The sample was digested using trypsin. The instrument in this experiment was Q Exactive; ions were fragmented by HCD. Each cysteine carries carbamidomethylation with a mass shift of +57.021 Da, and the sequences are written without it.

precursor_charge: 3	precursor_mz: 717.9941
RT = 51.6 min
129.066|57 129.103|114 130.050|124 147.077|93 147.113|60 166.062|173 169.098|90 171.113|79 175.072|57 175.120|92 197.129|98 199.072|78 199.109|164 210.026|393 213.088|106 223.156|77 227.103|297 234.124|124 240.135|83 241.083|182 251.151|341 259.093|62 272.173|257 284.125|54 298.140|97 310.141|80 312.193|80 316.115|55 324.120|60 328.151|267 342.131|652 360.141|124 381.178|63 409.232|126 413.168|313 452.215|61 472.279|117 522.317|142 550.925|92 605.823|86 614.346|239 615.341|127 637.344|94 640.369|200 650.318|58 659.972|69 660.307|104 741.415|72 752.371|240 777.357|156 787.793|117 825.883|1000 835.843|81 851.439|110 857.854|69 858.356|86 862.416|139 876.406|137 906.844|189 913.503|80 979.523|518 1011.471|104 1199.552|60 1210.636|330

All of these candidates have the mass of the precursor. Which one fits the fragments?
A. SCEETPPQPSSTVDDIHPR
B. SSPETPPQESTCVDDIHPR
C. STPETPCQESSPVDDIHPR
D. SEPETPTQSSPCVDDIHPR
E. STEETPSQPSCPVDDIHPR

Answer: B

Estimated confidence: confident, 99%
Peaks accounted for: 825.88 [y14(2+)] | 328.15 [PET internal] | 272.17 [y2] | 752.37 [y6] | 777.36 [y13(2+)] | 522.32 [y4] | 876.41 [y15(2+)] | 409.23 [y3] | 851.44 [y7] | 1011.47 [y8] | 660.31 [y17(3+) M+1] | 637.34 [y5] | 147.08 [a2] | 175.12 [y1] | 310.14 [PET-18 internal] | 659.97 [y17(3+)] | 452.22 [PPQE internal] | 1199.55 [y10] | 650.32 [PETPPQ internal] | 175.07 [b2]